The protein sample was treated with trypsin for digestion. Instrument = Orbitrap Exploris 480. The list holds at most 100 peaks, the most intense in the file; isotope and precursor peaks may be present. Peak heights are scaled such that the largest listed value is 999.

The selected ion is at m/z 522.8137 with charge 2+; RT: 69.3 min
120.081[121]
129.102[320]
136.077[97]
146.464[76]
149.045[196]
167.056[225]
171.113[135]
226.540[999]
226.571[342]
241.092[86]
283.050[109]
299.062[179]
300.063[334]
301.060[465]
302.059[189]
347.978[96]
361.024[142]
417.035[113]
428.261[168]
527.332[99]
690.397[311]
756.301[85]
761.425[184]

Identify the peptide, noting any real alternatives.
1. GLLAYVPGVR 99%

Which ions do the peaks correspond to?
Imm-Y	136.077
b2	171.113
y4	428.261
y5	527.332
y6	690.397
y7	761.425

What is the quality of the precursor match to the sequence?
The theoretical value, m/z 522.8137, yields a relative error of +0.1 ppm.

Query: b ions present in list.
b2.

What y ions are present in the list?
y4, y5, y6 and y7.